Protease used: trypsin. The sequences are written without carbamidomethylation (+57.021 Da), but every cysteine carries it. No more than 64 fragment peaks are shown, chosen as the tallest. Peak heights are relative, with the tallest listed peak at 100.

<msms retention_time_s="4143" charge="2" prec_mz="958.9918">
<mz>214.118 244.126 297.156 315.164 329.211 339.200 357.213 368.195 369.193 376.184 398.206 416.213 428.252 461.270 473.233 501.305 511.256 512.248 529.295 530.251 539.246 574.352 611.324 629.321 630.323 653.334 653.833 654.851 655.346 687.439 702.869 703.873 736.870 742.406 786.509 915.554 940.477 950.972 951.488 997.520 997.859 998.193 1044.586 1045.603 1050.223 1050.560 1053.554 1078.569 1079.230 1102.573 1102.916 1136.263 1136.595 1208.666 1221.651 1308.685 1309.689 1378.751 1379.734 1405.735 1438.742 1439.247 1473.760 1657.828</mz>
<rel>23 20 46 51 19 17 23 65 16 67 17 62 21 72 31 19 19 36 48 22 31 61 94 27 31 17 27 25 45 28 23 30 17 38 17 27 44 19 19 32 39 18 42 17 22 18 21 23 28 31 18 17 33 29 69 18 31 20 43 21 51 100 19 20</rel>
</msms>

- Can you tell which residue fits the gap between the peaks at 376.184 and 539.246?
  With a residue mass of 163.063, tyrosine (Y) matches the gap of 163.062.

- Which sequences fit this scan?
  FIDYGNYEEVLLSNIK
Posterior probability: 0.99
Lower-ranked matches: none close

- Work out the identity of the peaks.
  y4: 461.27
b3: 376.18
y5: 574.35
y9: 1044.59
b4: 539.25
y6: 687.44
y8: 915.55
y3-NH3: 357.21
a4: 511.26
y7: 786.51